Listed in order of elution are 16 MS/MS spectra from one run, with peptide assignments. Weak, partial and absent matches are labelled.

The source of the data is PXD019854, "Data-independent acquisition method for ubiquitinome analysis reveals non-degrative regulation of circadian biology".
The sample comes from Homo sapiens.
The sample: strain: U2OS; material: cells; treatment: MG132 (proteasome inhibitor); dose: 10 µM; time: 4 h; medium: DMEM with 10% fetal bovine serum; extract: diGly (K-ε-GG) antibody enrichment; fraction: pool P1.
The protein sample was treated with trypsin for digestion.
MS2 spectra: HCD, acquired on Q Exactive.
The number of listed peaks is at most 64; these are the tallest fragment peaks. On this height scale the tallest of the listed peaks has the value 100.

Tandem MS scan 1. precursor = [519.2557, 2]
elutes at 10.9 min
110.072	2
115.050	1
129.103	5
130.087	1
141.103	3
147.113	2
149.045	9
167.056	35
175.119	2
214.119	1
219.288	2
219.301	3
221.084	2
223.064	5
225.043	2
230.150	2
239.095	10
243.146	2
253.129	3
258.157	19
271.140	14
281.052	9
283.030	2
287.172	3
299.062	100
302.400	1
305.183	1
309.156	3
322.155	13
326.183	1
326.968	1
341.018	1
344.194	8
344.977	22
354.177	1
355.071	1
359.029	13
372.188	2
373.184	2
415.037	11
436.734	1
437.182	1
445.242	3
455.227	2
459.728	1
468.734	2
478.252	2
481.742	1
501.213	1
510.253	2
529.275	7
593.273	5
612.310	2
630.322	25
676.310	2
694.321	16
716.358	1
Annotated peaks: [(175.119, "y1"), (258.157, "y2-CH4SO"), (322.155, "y2"), (326.183, "b2-H2O"), (344.194, "b2"), (373.184, "y3-CH4SO"), (436.734, "y7-CH4SO(2+)"), (437.182, "y3"), (445.242, "b3"), (459.728, "y7-H2O(2+)"), (468.734, "y7(2+)"), (510.253, "p-H2O(2+)"), (529.275, "y5-CH4SO"), (593.273, "y5"), (630.322, "y6-CH4SO"), (676.310, "y6-H2O"), (694.321, "y6"), (716.358, "b6")]
Sequence: TK[GG]TGVDM[Oxidation]R
Probability: 0.90
Runners-up: none close
Intensity explained: 28%
Protein: Adenylate cyclase type 3 (ADCY3, O60266)
Location: 405-412
Species: Homo sapiens
Order not fixed by the main ion series: G4-V5

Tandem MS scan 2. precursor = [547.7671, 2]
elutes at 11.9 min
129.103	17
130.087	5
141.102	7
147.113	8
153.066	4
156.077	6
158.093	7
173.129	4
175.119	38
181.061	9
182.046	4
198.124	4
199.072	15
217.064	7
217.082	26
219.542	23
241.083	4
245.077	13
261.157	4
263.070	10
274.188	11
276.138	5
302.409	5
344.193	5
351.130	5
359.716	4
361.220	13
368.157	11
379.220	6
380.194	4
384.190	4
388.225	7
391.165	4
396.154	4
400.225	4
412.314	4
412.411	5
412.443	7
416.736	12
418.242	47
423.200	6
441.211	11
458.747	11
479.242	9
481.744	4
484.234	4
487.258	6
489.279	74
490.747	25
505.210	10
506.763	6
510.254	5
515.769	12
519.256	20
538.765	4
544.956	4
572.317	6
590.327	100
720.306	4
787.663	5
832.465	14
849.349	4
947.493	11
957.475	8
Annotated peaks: [(158.093, "y1-NH3"), (175.119, "y1"), (199.072, "b2-CH4SO"), (263.070, "b2"), (274.188, "y2"), (344.193, "y3-NH3"), (361.220, "y3"), (416.736, "y7(2+)"), (418.242, "y4"), (441.211, "b3-CH4SO"), (489.279, "y5"), (505.210, "b3"), (515.769, "p-CH4SO(2+)"), (538.765, "p-H2O(2+)"), (572.317, "y6-H2O"), (590.327, "y6"), (832.465, "y7"), (947.493, "y8")]
Sequence: M[Oxidation]DK[GG]TAGSVR
Probability: 0.99
Runners-up: none close
Intensity explained: 54%
Protein: Nuclear factor NF-kappa-B p100 subunit (NFKB2, Q00653)
Location: 233-241
Species: Homo sapiens
Order not fixed by the main ion series: none

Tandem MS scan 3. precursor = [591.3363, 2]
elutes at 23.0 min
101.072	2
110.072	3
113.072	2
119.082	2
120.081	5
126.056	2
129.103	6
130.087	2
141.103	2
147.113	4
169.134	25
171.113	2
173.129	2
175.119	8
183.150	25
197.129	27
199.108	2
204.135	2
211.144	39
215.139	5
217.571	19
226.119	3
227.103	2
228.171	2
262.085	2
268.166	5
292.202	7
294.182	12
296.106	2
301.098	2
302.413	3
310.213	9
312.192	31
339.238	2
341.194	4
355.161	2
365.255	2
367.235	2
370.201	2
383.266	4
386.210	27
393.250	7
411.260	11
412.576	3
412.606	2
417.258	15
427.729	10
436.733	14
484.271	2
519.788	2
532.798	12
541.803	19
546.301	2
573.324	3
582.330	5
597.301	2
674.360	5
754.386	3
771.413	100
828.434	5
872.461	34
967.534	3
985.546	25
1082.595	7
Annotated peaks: [(101.072, "Imm-Q"), (169.134, "a2"), (171.113, "internal TP-CO"), (175.119, "y1"), (183.150, "internal PL-CO"), (197.129, "b2"), (199.108, "internal TP"), (211.144, "internal PL"), (215.139, "internal LT"), (226.119, "internal PQ"), (292.202, "b3-H2O"), (294.182, "internal PLT-H2O"), (310.213, "b3"), (312.192, "internal PLT"), (355.161, "internal PQE"), (383.266, "a4"), (386.210, "y5(2+)"), (393.250, "b4-H2O"), (411.260, "b4"), (417.258, "y2"), (427.729, "y6-H2O(2+)"), (436.733, "y6(2+)"), (484.271, "y7-H2O(2+)"), (532.798, "y8-H2O(2+)"), (541.803, "y8(2+)"), (546.301, "y3"), (582.330, "p-H2O(2+)"), (597.301, "internal PQEK[GG]"), (674.360, "y4"), (754.386, "y5-NH3"), (771.413, "y5"), (872.461, "y6"), (967.534, "y7-H2O"), (985.546, "y7"), (1082.595, "y8")]
Sequence: VPLTPQEK[GG]R
Probability: 0.99
Runners-up: none close
Intensity explained: 84%
Protein: N-acetylgalactosaminyltransferase 7 (GALNT7, Q86SF2)
Location: 365-373
Species: Homo sapiens
Order not fixed by the main ion series: none

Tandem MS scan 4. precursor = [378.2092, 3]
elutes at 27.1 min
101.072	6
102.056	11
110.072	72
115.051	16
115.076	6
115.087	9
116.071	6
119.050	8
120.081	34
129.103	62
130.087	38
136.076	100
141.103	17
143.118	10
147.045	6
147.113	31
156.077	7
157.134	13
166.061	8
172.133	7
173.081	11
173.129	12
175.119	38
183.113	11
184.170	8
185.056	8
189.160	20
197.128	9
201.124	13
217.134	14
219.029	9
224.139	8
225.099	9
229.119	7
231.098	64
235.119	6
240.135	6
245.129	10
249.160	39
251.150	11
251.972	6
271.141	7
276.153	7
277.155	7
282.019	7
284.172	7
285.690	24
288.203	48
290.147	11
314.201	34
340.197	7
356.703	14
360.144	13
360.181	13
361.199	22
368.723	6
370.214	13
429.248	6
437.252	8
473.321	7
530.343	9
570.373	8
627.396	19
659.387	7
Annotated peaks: [(136.076, "Imm-Y"), (175.119, "y1"), (249.160, "a2"), (277.155, "b2"), (288.203, "y2"), (314.201, "y4(2+)"), (530.343, "y3"), (627.396, "y4")]
Sequence: YIDNPK[GG]LR
Probability: 0.99
Runners-up: none close
Intensity explained: 27%
Protein: ATP-dependent RNA helicase DDX1 (DDX1, Q92499)
Location: 312-319
Species: Homo sapiens
Order not fixed by the main ion series: Y1-I2, D3-N4

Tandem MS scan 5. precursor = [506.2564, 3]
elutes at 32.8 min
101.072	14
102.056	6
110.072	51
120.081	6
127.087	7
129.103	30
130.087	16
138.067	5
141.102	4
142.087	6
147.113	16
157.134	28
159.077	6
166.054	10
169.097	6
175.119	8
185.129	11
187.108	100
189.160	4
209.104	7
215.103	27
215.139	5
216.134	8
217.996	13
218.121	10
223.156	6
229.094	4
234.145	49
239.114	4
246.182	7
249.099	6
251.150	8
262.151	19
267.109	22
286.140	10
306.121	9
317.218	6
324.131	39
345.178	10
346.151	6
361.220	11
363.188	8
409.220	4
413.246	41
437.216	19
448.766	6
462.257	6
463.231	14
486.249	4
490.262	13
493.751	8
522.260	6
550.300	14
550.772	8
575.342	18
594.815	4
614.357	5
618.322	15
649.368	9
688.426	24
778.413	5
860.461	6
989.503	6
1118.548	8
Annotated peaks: [(101.072, "Imm-Q"), (102.056, "Imm-E"), (175.119, "y1"), (187.108, "a2"), (215.103, "b2"), (262.151, "y2"), (286.140, "b3"), (361.220, "y3"), (486.249, "y7-H2O(2+)"), (490.262, "y4"), (550.772, "y8-H2O(2+)"), (618.322, "y5"), (860.461, "y6"), (989.503, "y7"), (1118.548, "y8")]
Sequence: DVAIEEK[GG]QEVSR
Probability: 0.90
Runners-up: none close
Intensity explained: 29%
Protein: Sperm-associated antigen 5 (SPAG5, Q96R06)
Location: 681-692
Species: Homo sapiens
Order not fixed by the main ion series: D1-V2

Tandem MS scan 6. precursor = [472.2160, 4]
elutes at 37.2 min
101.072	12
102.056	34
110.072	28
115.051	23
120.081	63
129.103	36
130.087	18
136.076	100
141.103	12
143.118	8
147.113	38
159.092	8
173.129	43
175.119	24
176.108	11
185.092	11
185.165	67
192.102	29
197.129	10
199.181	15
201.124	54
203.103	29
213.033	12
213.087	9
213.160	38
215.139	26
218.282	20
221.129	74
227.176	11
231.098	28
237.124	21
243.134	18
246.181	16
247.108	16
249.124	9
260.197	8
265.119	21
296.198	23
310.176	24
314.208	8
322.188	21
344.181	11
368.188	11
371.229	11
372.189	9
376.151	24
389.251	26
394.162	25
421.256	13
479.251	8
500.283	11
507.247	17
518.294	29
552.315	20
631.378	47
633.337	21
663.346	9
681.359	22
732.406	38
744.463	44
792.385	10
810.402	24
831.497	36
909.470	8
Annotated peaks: [(102.056, "Imm-E"), (110.072, "Imm-H"), (120.081, "Imm-F"), (175.119, "y1"), (221.129, "a2"), (249.124, "b2"), (322.188, "y2"), (421.256, "y3")]
Sequence: TFTEM[Oxidation]DSHEEK[GG]VFR
Probability: 0.90
Runners-up: none close
Intensity explained: 17%
Protein: Coatomer subunit delta (ARCN1, P48444)
Location: 132-145
Species: Homo sapiens
Order not fixed by the main ion series: T1-F2, T3-K11

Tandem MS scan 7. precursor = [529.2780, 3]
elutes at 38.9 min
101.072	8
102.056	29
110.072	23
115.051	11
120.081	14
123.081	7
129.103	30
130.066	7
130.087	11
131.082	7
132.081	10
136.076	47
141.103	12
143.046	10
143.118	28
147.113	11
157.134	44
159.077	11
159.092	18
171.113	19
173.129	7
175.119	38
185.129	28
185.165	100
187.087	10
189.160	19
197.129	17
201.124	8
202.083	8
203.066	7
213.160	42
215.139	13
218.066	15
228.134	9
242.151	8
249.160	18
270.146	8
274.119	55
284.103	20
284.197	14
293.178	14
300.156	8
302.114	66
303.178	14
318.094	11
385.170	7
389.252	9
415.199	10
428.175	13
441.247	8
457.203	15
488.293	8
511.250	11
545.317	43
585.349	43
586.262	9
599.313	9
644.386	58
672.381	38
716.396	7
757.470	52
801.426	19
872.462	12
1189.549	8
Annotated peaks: [(102.056, "Imm-E"), (175.119, "y1"), (185.165, "a2"), (213.160, "b2"), (284.197, "b3"), (293.178, "y4(2+)"), (300.156, "internal AID"), (318.094, "internal DSD"), (385.170, "internal AESP"), (488.293, "y3"), (585.349, "y4"), (672.381, "y5"), (801.426, "y6"), (872.462, "y7"), (1189.549, "y10")]
Sequence: VIAIDSDAESPAK[GG]R
Probability: 0.99
Runners-up: none close
Intensity explained: 30%
Protein: Retinoblastoma-like protein 1 (RBL1, P28749)
Location: 1032-1045
Species: Homo sapiens
Order not fixed by the main ion series: V1-I2, D5-D7, A12-K13

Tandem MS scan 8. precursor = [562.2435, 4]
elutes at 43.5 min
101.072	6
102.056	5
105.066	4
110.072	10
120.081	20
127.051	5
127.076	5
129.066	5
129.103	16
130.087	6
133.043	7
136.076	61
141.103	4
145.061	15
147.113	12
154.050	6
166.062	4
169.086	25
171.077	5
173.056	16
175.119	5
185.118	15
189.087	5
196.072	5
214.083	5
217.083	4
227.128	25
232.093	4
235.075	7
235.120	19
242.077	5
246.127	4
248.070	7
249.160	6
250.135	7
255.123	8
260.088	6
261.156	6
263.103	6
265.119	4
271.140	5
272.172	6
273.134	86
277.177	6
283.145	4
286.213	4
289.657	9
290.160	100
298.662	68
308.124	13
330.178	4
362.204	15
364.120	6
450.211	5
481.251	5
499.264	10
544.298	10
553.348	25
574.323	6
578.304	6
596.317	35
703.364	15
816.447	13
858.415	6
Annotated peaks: [(102.056, "Imm-E"), (110.072, "Imm-H"), (120.081, "Imm-F"), (129.103, "y1-H2O"), (130.087, "y1-NH3"), (133.043, "Imm-C(cam)"), (136.076, "Imm-Y"), (145.061, "a2"), (147.113, "y1"), (173.056, "b2"), (232.093, "a3"), (242.077, "b3-H2O"), (250.135, "y4(2+)"), (260.088, "b3"), (261.156, "y2"), (289.657, "y5-H2O(2+)"), (298.662, "y5(2+)"), (362.204, "y3"), (364.120, "internal SM[Oxidation]E"), (450.211, "internal PHTN"), (481.251, "y4-H2O"), (499.264, "y4"), (578.304, "y5-H2O"), (596.317, "y5"), (858.415, "y7")]
Sequence: DGSSC[Carbamidomethyl]LK[GG]SM[Oxidation]EYFDPHTNK
Probability: 0.90
Runners-up: none close
Intensity explained: 43%
Protein: Kelch-like protein 4 (KLHL4, Q9C0H6)
Location: 579-596
Species: Homo sapiens
Order not fixed by the main ion series: D1-G2, S4-Y11, F12-D13

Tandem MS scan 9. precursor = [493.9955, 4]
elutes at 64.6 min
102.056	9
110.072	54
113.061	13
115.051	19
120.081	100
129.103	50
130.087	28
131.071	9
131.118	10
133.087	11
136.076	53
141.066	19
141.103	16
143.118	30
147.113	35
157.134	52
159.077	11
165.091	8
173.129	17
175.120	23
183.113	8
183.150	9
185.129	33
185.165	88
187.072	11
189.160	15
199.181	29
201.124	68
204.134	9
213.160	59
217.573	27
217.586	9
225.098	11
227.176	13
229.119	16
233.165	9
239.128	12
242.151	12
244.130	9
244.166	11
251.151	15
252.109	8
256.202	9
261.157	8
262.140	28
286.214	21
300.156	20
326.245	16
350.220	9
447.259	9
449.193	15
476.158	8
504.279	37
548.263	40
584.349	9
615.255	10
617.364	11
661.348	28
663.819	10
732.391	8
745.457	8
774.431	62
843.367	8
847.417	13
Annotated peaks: [(102.056, "Imm-E"), (110.072, "Imm-H"), (120.081, "Imm-F"), (129.103, "y1-H2O"), (130.087, "y1-NH3"), (147.113, "y1"), (157.134, "a2"), (185.129, "b2"), (244.130, "y2-H2O"), (262.140, "y2"), (300.156, "b3"), (504.279, "y3"), (617.364, "y4"), (663.819, "y10(2+)"), (732.391, "y5"), (847.417, "y6")]
Sequence: IADLFSHNEVDDLK[GG]DK
Probability: 0.99
Runners-up: none close
Intensity explained: 35%
Protein: SANT and BTB domain regulator of class switch recombination (SANBR, Q6NSI8)
Location: 276-291
Species: Homo sapiens
Order not fixed by the main ion series: I1-A2, L4-S6, H7-V10

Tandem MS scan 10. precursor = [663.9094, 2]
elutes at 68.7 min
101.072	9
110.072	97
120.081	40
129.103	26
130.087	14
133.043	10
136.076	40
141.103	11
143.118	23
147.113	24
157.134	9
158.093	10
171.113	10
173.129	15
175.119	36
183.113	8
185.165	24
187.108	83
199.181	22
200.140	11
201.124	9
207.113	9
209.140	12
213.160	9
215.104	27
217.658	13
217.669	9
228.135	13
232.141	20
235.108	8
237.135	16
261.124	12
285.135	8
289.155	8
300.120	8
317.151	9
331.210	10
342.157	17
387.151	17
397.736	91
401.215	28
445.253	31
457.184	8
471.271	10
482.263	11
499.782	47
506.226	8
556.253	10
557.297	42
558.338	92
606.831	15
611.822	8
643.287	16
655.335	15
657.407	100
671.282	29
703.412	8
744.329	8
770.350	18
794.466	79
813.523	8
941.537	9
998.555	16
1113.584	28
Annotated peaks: [(101.072, "Imm-Q"), (129.103, "y1-H2O"), (130.087, "y1-NH3"), (147.113, "y1"), (813.523, "y8")]
Sequence: K[GG]SLAGAAQILLK
Probability: 0.55
Runners-up: none close
Likely interfering peptide: DVDGFHVINVGR [z=2] - y1 175.119, b2 215.104, y2 232.141, y3 331.210, b4 387.151, y4 445.253, y5 558.338, y6 657.407, b6 671.282, b7 770.350, y7 794.466, y8 941.537, y9 998.555, y10 1113.584

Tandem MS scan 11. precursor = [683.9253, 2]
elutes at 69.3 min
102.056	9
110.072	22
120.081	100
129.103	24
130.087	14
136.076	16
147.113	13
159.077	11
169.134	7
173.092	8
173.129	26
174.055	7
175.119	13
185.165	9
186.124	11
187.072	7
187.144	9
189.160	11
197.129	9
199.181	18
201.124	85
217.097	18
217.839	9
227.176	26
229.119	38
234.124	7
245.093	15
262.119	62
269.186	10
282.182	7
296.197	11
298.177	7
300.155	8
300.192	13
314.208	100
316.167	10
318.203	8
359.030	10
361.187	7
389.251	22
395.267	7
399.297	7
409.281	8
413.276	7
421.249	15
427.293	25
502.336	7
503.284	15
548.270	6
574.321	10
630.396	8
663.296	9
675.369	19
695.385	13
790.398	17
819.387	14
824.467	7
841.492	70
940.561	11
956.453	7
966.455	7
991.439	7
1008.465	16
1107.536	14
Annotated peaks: [(129.103, "y1-H2O"), (130.087, "y1-NH3"), (147.113, "y1"), (173.129, "a2"), (201.124, "b2"), (296.197, "b3-H2O"), (314.208, "b3"), (389.251, "y2"), (399.297, "a4"), (409.281, "b4-H2O"), (421.249, "y7(2+)"), (427.293, "b4"), (502.336, "y3"), (630.396, "y5"), (695.385, "internal PNGALK[GG]"), (824.467, "y7-NH3"), (841.492, "y7"), (940.561, "y8")]
Sequence: SLLLVPNGALK[GG]K
Probability: 0.99
Runners-up: none close
Intensity explained: 41%
Protein: COMM domain-containing protein 7 (COMMD7, Q86VX2)
Location: 74-85
Species: Homo sapiens
Order not fixed by the main ion series: S1-L2, P6-N7, G8-A9

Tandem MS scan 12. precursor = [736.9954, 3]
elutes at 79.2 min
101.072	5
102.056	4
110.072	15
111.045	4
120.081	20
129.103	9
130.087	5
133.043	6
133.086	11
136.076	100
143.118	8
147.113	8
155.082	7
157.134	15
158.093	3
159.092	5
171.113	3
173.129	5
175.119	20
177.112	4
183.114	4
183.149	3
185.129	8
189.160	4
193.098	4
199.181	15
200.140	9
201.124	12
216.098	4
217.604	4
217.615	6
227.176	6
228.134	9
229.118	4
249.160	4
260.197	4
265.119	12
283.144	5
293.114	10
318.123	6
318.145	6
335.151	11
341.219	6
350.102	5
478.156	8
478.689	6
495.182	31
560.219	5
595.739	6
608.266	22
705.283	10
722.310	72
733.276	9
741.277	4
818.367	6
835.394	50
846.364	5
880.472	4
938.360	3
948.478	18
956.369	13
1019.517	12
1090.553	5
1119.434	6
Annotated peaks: [(102.056, "Imm-E"), (133.043, "Imm-C(cam)"), (136.076, "Imm-Y"), (157.134, "internal AL-CO"), (158.093, "y1-NH3"), (173.129, "internal VT-CO"), (175.119, "y1"), (183.114, "internal VT-H2O"), (185.129, "internal AL"), (199.181, "internal LI-CO"), (200.140, "internal IN-CO"), (201.124, "internal VT"), (216.098, "internal TGG"), (227.176, "internal LI"), (228.134, "internal IN"), (265.119, "a2"), (293.114, "b2"), (318.123, "y2-NH3"), (335.151, "y2"), (341.219, "internal LIN"), (350.102, "internal SDM[Oxidation]"), (478.156, "y3-NH3"), (608.266, "y4"), (705.283, "y5-NH3"), (722.310, "y5"), (741.277, "b6"), (818.367, "y6-NH3"), (835.394, "y6"), (938.360, "b9-H2O"), (948.478, "y7"), (956.369, "b9"), (1019.517, "y8"), (1090.553, "y9"), (1119.434, "b10")]
Sequence: YESDM[Oxidation]VTGGYAALINLC[Carbamidomethyl]C[Carbamidomethyl]R
Probability: 0.99
Runners-up: none close
Intensity explained: 70%
Protein: Leucine-rich PPR motif-containing protein, mitochondrial (LRPPRC, P42704)
Location: 705-723
Species: Homo sapiens
Order not fixed by the main ion series: Y1-E2, S3-V6, T7-G9, L16-C17

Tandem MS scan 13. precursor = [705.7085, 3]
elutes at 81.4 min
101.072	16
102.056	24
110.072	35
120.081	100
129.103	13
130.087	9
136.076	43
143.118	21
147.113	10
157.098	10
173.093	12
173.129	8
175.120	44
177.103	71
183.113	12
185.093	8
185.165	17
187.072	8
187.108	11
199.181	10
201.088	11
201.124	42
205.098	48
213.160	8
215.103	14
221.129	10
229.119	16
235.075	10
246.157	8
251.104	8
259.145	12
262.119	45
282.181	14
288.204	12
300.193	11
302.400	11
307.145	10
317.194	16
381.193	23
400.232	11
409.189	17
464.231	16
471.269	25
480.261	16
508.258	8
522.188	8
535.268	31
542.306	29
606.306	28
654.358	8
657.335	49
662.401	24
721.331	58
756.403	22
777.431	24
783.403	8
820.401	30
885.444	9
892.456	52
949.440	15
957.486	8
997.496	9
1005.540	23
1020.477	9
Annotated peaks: [(101.072, "Imm-Q"), (102.056, "Imm-E"), (120.081, "Imm-F"), (157.098, "a2"), (175.120, "y1"), (185.093, "b2"), (288.204, "y2"), (654.358, "b5"), (662.401, "y5"), (777.431, "y6"), (783.403, "b6"), (892.456, "y7"), (997.496, "b8"), (1005.540, "y8")]
Sequence: SPQK[GG]VEVDIIDDNFILR
Probability: 0.99
Runners-up: none close
Intensity explained: 27%
Protein: Interferon alpha/beta receptor 1 (IFNAR1, P17181)
Location: 32-48
Species: Homo sapiens
Order not fixed by the main ion series: S1-P2, Q3-V5, V7-D8, N13-I15

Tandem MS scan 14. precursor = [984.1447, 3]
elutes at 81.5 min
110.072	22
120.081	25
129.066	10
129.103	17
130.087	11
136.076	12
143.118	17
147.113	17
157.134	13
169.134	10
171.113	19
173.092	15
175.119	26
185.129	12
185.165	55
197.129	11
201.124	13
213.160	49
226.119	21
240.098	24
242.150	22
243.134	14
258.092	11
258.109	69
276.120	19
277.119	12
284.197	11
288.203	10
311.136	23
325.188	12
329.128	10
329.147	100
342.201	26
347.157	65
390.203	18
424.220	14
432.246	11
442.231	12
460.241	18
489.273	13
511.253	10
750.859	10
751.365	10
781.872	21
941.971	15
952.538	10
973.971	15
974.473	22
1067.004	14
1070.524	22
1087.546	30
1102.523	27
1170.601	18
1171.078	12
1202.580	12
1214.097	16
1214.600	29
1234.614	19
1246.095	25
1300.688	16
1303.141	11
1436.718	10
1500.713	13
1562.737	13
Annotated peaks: [(110.072, "Imm-H"), (120.081, "Imm-F"), (175.119, "y1"), (258.109, "b3-H2O"), (276.120, "b3"), (329.147, "b4-H2O"), (347.157, "b4"), (390.203, "internal EFL"), (432.246, "a5"), (442.231, "b5-H2O"), (460.241, "b5"), (750.859, "y11(2+)"), (751.365, "y11(2+) 13C"), (941.971, "y15-CH4SO(2+)"), (973.971, "y15(2+)"), (974.473, "y7-H2O"), (1067.004, "y17(2+)"), (1070.524, "y18-CH4SO(2+)"), (1102.523, "y18(2+)"), (1202.580, "y20(2+)"), (1214.097, "y21-CH4SO(2+)"), (1214.600, "y21-CH4SO(2+) 13C"), (1234.614, "y9"), (1246.095, "y21(2+)"), (1436.718, "y11-CH4SO"), (1500.713, "y11")]
Sequence: SSTAISSIAADGEFLHELEEK[GG]M[Oxidation]EVAR
Probability: 0.90
Runners-up: none close
Intensity explained: 50%
Protein: Nuclear pore complex protein Nup155 (NUP155, O75694)
Location: 1127-1152
Species: Homo sapiens
Order not fixed by the main ion series: S1-T3, S7-I8, A10-D11, G12-L15, H16-E17, L18-A25

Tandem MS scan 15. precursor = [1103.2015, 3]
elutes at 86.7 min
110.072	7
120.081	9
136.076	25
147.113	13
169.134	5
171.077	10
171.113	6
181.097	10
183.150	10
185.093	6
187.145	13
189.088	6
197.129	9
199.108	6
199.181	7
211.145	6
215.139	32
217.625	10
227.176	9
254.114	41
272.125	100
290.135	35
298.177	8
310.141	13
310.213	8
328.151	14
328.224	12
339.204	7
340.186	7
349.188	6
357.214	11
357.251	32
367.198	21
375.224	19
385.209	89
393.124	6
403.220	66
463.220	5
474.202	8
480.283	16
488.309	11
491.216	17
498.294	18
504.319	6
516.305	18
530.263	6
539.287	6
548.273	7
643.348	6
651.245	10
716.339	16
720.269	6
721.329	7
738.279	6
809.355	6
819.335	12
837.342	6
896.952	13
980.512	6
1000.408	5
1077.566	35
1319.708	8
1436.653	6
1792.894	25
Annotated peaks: [(120.081, "Imm-F"), (136.076, "Imm-Y"), (147.113, "y1"), (169.134, "internal VP-CO"), (171.077, "b2-H2O"), (171.113, "internal PT-CO"), (181.097, "internal PT-H2O"), (183.150, "internal PI-CO"), (185.093, "internal PS"), (187.145, "internal TL-CO"), (189.088, "b2"), (197.129, "internal VP"), (199.108, "internal PT"), (199.181, "internal LI-CO"), (211.145, "internal PI"), (215.139, "internal TL"), (227.176, "internal LI"), (272.125, "b3-H2O"), (290.135, "b3"), (310.141, "internal PTE-H2O"), (310.213, "internal TLI-H2O"), (328.151, "internal PTE"), (328.224, "internal TLI"), (357.251, "y3"), (375.224, "a4"), (385.209, "b4-H2O"), (403.220, "b4"), (474.202, "internal PGGFD"), (488.309, "a5"), (491.216, "internal YPTE"), (498.294, "b5-H2O"), (504.319, "y4"), (516.305, "b5"), (539.287, "y9(2+)"), (651.245, "internal PTEYC[Carbamidomethyl]"), (716.339, "internal PGGFDK[GG]"), (738.279, "internal PTEYC[Carbamidomethyl]S"), (896.952, "y15(2+)"), (980.512, "y8"), (1077.566, "y9"), (1319.708, "y10"), (1792.894, "y15")]
Sequence: STTLIYPTEYC[Carbamidomethyl]SVPGGFDK[GG]PPSEYFPIK
Probability: 0.90
Runners-up: none close
Intensity explained: 78%
Protein: Proteasome activator complex subunit 4 (PSME4, Q14997)
Location: 727-754
Species: Homo sapiens
Order not fixed by the main ion series: S1-T2, Y6-V13, P14-D18, P21-Y24, P26-I27

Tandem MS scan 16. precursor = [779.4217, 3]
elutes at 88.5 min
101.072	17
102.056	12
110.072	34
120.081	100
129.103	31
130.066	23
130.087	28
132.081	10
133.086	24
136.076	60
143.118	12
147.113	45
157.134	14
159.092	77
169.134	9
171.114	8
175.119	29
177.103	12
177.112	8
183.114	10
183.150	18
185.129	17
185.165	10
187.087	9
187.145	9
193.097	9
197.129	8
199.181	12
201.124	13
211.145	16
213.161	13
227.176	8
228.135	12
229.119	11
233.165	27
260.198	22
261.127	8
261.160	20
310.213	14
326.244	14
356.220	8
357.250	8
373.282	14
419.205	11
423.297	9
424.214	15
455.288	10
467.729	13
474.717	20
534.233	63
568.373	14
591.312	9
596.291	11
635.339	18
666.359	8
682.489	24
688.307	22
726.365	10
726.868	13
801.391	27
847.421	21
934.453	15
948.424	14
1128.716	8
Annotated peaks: [(120.081, "Imm-F"), (129.103, "y1-H2O"), (130.087, "y1-NH3"), (147.113, "y1"), (187.145, "y3(2+)"), (260.198, "y2"), (310.213, "internal PLV"), (326.244, "internal LVL"), (373.282, "y3"), (419.205, "b3"), (423.297, "internal PLVL"), (474.717, "b8(2+)"), (534.233, "b4"), (682.489, "y6"), (688.307, "b6"), (801.391, "b7"), (948.424, "b8"), (1128.716, "y9")]
Sequence: RFDDPGLM[Oxidation]LM[Oxidation]GFK[GG]PLVLLK
Probability: 0.99
Runners-up: none close
Intensity explained: 39%
Protein: X-ray repair cross-complementing protein 6 (XRCC6, P12956)
Location: 339-357
Species: Homo sapiens
Order not fixed by the main ion series: R1-D3, P5-G6, L9-M10, G11-K13, P14-V16